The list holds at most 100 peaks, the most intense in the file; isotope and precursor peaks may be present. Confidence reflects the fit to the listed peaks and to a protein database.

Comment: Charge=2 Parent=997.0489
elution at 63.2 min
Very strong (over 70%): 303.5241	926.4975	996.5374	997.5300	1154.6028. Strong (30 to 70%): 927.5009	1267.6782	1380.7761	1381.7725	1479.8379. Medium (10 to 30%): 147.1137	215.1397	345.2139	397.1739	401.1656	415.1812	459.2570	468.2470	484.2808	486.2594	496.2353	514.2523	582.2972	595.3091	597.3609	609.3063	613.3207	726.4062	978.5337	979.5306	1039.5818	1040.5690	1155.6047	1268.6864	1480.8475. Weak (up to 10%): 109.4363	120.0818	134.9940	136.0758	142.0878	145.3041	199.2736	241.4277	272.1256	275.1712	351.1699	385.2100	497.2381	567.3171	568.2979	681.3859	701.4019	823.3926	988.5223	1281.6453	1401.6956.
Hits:
1) ELGDVVLLDIPQLENPTK [secure, 99%]
Precursor mass error: +2.7 ppm
Backbone bonds with an ion: 10 of 17
From protein: Malate dehydrogenase (mdh, A0A3D9KDZ7)
Position in protein: 28-45
Identified fragments:
mz,ion
147.11,y(1)
215.14,a(2)
272.13,internal-GDV
345.21,y(3)
385.21,internal-LGDV
397.17,b(4)-H2O
415.18,b(4)
459.26,y(4)
468.25,internal-PQLE
486.26,a(5)
496.24,b(5)-H2O
497.24,b(5)-H2O+i
514.25,b(5)
595.31,b(6)-H2O
613.32,b(6)
726.41,b(7)
926.50,y(8)
927.50,y(8)+i
1039.58,y(9)
1154.60,y(10)
1155.60,y(10)+i
1380.78,y(12)
1381.77,y(12)+i
1479.84,y(13)
1480.85,y(13)+i

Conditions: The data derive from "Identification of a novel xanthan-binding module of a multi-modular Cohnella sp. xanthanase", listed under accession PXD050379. The sample was obtained from Cohnella sp. Recorded for this sample: strain: 56 VKM B-36720; genome: JAZDQE000000000; material: culture supernatant (secretome); extract: in-gel tryptic digest. Protease: trypsin. Data were collected with HCD fragmentation on Q Exactive HF.